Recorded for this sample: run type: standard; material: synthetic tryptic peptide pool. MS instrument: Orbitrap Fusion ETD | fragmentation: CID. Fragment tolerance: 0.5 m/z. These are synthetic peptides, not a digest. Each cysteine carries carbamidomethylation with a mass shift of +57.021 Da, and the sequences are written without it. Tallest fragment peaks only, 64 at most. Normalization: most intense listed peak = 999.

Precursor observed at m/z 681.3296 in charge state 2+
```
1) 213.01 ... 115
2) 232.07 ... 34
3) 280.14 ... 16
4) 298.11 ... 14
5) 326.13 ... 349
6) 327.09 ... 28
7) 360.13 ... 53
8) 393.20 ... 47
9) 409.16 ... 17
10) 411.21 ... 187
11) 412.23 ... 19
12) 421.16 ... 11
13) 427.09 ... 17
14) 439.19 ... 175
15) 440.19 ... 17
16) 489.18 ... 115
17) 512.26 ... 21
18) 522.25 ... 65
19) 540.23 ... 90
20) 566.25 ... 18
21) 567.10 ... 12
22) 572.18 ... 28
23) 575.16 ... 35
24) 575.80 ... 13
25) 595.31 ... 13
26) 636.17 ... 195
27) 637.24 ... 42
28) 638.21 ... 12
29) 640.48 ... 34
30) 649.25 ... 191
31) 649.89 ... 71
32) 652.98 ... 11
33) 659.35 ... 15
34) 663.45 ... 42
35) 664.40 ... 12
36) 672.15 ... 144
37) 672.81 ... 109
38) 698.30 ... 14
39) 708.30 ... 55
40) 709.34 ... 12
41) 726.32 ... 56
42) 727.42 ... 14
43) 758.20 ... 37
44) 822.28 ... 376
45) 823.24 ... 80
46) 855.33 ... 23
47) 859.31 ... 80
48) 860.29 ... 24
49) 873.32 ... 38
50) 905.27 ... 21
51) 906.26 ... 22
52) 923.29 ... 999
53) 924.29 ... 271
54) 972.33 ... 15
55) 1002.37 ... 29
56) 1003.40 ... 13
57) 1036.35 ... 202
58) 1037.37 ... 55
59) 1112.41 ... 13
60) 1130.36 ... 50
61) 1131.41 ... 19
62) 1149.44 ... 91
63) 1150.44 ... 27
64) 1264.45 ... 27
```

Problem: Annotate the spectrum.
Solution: 213.01 b2 | 232.07 y2 | 298.11 a3 | 326.13 b3 | 360.13 y3 | 411.21 a4 | 439.19 b4 | 440.19 b4 M+1 | 489.18 y4 | 512.26 a5 | 522.25 b5-H2O | 540.23 b5 | 575.16 y9++ | 636.17 y5 | 637.24 y5 M+1 | 672.15 precursor-H2O++ | 708.30 b6-H2O | 709.34 b6-H2O M+1 | 726.32 b6 | 727.42 b6 M+1 | 822.28 y6 | 823.24 y6 M+1 | 855.33 b7-H2O | 873.32 b7 | 905.27 y7-H2O | 906.26 y7-NH3 | 923.29 y7 | 924.29 y7 M+1 | 1002.37 b8 | 1003.40 b8 M+1 | 1036.35 y8 | 1037.37 y8 M+1 | 1112.41 b9-H2O | 1130.36 b9 | 1149.44 y9 | 1150.44 y9 M+1 | 1264.45 y10

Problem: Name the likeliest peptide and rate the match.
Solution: PDLITWM(+15.99)EQGR [high, 99%]

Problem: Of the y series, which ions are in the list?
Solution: y2, y3, y4, y5, y6, y7, y8, y9 and y10.

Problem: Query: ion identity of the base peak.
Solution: That's y7 at m/z 923.29, in other words the last 7 residues (TWMEQGR), charge 1+.

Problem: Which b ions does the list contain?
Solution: b2, b3, b4, b5, b6, b7, b8 and b9.